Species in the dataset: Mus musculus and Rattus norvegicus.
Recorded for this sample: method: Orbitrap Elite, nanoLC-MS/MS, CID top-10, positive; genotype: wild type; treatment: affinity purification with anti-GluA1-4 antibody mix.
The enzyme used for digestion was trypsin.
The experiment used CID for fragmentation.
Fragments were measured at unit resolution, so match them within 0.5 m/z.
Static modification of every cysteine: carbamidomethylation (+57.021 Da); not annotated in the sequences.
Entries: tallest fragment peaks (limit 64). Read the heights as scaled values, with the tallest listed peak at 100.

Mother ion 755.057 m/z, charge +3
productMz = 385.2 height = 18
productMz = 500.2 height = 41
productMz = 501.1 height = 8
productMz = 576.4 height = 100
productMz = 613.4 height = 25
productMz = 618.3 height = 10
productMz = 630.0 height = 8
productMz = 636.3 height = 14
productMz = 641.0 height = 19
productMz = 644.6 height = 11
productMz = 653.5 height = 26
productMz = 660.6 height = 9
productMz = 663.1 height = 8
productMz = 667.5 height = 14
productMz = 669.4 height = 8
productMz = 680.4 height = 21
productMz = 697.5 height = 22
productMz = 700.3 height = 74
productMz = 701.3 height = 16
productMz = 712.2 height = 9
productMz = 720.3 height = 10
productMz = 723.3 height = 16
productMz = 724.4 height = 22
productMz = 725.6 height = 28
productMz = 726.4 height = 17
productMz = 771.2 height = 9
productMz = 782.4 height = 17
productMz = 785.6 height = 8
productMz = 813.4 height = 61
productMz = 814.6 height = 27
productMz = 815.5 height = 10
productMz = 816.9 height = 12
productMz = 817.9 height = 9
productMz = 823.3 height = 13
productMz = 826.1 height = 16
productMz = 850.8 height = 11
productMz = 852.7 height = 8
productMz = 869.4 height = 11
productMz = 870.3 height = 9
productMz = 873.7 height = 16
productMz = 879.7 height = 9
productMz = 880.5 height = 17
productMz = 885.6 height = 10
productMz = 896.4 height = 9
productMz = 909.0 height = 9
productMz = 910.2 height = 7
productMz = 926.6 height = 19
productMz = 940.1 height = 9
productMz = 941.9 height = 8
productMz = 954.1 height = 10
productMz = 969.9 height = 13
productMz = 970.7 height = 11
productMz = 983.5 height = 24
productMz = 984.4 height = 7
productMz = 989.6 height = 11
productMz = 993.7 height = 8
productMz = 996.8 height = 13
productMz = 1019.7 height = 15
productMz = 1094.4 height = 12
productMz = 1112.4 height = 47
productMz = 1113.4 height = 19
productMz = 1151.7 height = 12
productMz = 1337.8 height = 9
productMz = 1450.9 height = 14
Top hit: ELDFMSFLEPQIISIDLPR
Confidence: firm, 99%
Bonds covered: 13 of 18
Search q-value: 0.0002
Precursor neutral mass: 2262.149 Da
Annotation: 385.2 y3; 500.2 y4; 501.1 y4 13C; 576.4 y10(2+); 613.4 y5; 636.3 b5; 641.0 y11(2+); 669.4 b11(2+); 697.5 y12(2+); 700.3 y6; 701.3 y6 13C; 723.3 b6; 771.2 y13(2+); 782.4 b13(2+); 813.4 y7; 814.6 y14(2+); 816.9 b14-H2O(2+); 826.1 b14(2+); 880.5 y15(2+); 926.6 y8; 940.1 b16(2+); 983.5 b8; 984.4 b8 13C; 996.8 b17(2+); 1094.4 b9-H2O; 1112.4 b9; 1113.4 b9 13C; 1151.7 y10